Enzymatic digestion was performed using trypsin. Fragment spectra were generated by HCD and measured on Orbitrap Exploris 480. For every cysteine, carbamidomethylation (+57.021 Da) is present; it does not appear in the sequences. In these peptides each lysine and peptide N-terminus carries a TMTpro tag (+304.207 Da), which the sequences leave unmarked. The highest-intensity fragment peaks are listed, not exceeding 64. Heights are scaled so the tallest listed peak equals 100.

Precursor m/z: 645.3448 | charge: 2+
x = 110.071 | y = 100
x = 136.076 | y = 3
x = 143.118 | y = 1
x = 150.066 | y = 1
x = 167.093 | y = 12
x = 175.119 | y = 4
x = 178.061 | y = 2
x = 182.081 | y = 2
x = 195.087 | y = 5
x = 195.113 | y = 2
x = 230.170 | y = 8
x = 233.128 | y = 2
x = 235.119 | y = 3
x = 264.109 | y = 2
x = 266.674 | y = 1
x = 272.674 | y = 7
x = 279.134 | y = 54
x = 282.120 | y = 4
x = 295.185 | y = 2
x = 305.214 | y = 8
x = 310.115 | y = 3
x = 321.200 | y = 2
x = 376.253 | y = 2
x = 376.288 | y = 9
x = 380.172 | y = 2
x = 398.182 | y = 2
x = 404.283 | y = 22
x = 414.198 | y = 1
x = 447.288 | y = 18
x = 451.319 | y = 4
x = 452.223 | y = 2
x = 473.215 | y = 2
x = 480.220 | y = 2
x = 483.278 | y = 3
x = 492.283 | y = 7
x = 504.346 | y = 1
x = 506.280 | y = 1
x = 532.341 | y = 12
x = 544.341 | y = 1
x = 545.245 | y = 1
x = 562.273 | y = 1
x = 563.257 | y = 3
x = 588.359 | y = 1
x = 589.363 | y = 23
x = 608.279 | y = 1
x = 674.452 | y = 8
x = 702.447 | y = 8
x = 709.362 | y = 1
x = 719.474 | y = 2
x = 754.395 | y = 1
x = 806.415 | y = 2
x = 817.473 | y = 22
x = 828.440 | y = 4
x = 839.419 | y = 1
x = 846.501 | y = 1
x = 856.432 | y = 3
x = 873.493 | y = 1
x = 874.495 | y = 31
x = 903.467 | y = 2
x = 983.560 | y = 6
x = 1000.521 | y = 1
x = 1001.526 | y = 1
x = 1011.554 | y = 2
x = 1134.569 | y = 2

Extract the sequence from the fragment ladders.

The precursor has m/z 645.3448 and charge 2+, which gives a neutral mass of 1288.675 Da.

Reading the y ions from the C-terminus, with water plus a proton (19.018) as the start:
y1 182.081: +163.063 = Y
y2 279.134: +97.053 = P
y4 473.215: +194.081 = a gap, perhaps G + H
MH+ - last y ion: 816.47 = a stretch that the mass alone does not identify

b series (read from the N-terminus; start 1.007, a proton):
b1 404.283: +403.276 = V with the terminal +304.21
b2 532.341: +128.058 = Q
b3 589.363: +57.022 = G
b4 702.447: +113.084 = L/I
b5 817.473: +115.026 = D
b6 874.495: +57.022 = G
b7 1011.554: +137.059 = H
MH+ minus water minus the last b ion: 260.12 = a gap, perhaps L/I + M(+15.99), or P + Y

For the matched peptide, VQGIDGHPY, the calculated mass is 1288.674 Da. These steps cannot tell L from I.

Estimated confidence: 99%
Peak assignments: 110.071 [H immonium] | 136.076 [Y immonium] | 167.093 [internal-GH-CO] | 182.081 [y1] | 195.087 [internal-GH] | 235.119 [internal-HP] | 279.134 [y2] | 305.214 [whole tag] | 310.115 [internal-DGH] | 376.288 [a1] | 398.182 [y3-H2O] | 404.283 [b1] | 414.198 [internal-QGID] | 473.215 [y4] | 504.346 [a2] | 506.280 [b7++] | 532.341 [b2] | 589.363 [b3] | 674.452 [a4] | 702.447 [b4] | 817.473 [b5] | 846.501 [a6] | 874.495 [b6] | 983.560 [a7] | 1011.554 [b7]